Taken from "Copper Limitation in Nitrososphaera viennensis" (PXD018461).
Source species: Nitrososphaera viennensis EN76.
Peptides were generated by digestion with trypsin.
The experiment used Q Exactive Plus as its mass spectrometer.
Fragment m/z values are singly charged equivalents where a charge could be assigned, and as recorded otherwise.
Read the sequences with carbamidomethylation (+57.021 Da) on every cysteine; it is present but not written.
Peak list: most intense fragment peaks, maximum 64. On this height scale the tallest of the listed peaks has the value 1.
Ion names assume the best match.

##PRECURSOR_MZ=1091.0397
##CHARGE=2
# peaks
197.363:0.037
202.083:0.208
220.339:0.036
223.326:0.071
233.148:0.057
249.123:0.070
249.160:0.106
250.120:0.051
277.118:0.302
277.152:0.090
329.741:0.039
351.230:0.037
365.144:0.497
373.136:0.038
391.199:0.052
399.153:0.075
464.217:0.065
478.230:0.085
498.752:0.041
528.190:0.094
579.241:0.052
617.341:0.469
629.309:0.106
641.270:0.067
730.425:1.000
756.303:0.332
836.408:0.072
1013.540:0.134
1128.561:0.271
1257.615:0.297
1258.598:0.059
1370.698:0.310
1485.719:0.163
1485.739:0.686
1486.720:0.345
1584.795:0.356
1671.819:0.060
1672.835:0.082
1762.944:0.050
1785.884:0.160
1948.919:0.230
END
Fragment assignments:
202.083 internal SN
233.148 y2
249.123 a2
249.160 internal YI-CO
277.118 b2
277.152 internal YI
365.144 internal SNY
391.199 internal NYI
399.153 internal PGED
464.217 internal VSNY
478.230 internal SNYI
498.752 b9-NH3(2+)
528.190 internal PGEDE
617.341 b5
629.309 b11(2+)
730.425 b6
836.408 b15(2+)
1013.540 b9
1128.561 b10
1257.615 b11
1370.698 b12
1485.719 b13
1584.795 b14
1671.819 b15
1672.835 b15 M+1
1785.884 b16
1948.919 b17
Call: FEIARIPGEDEIDVSNYIT, probability 0.99
Precursor error: +0.5 ppm
Intensity explained: 74%
Cleavages seen: 12 of 18
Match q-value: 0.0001
From protein: Anhydromevalonate phosphate decarboxylase (NVIE_013060, A0A060HPR1)
Measured neutral mass: 2180.065 Da